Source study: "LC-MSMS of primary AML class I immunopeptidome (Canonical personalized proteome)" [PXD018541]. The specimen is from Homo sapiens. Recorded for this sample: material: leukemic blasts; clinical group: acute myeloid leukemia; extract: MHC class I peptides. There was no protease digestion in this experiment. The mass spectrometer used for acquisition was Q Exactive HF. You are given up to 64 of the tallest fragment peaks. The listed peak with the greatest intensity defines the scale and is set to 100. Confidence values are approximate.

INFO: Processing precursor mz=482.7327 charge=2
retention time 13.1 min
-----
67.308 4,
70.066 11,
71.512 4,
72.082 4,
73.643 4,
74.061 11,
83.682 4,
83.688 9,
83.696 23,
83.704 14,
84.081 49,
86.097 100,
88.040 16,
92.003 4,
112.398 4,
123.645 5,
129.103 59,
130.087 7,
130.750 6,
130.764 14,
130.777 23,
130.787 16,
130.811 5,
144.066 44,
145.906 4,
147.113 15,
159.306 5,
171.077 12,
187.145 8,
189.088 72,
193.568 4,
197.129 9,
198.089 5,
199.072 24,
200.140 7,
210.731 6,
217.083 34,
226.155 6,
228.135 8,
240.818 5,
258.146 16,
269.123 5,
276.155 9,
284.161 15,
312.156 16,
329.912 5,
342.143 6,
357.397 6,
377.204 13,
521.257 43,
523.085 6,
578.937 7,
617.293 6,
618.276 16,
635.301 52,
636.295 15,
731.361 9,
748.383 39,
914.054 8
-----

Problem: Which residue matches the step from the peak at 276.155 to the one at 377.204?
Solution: The step is 101.049; threonine (T) has residue mass 101.048 and matches it.

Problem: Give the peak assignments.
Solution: 86.097 (L/I immonium), 189.088 (a2), 129.103 (y1-H2O), 635.301 (y6), 84.081 (K-NH3 immonium), 521.257 (y5), 748.383 (y7), 217.083 (b2), 199.072 (b2-H2O), 258.146 (y2-H2O), 312.156 (b3-H2O), 88.040 (a1), 618.276 (y6-NH3), 147.113 (y1), 377.204 (y3), 74.061 (T immonium), 276.155 (y2), 731.361 (y7-NH3), 228.135 (internal LN), 200.140 (internal LN-CO), 130.087 (y1-NH3), 617.293 (y6-H2O)

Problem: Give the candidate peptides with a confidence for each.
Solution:
- DTLNGSTEK [0.99]

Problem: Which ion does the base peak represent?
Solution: The ion L/I immonium accounts for m/z 86.097: the immonium ion of leucine or isoleucine.